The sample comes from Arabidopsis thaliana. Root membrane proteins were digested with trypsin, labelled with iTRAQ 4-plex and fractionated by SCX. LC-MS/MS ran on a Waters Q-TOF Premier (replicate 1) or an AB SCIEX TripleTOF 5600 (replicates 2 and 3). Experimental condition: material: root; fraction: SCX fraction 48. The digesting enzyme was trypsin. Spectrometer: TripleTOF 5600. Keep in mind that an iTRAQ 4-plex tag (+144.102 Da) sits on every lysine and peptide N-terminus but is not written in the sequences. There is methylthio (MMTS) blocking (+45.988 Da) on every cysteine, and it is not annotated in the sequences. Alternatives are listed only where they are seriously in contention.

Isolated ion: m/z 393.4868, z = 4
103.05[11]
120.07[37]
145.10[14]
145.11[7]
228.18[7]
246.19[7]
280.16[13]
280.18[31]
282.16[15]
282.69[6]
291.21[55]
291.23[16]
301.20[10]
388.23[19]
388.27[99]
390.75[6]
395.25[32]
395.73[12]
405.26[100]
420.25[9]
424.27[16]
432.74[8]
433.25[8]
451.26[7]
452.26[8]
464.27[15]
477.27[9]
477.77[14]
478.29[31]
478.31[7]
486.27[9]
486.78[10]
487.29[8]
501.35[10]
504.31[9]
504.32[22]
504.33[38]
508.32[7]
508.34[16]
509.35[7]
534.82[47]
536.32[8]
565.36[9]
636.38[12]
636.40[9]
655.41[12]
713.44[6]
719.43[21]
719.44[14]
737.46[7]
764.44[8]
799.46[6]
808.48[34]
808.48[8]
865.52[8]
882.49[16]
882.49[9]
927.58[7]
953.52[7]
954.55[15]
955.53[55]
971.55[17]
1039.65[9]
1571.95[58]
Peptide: HILFGSTAVLPK
Probability: 0.90
Could also be: none found
Formula: C69[13C]6H123N17[15N]2O17
Calculated monoisotopic mass: 1569.9486 Da
Observed mass: 1569.918 Da
Order not fixed by the main ion series: H1-L3, G5-S6, T7-A8, P11-K12
Explained peaks: 388.27 -> y2; 477.27 -> b8-H2O^2; 501.35 -> y3; 508.34 -> b3; 636.40 -> y11-H2O^2; 655.41 -> b4; 799.46 -> b6; 882.49 -> b7-H2O; 971.55 -> b8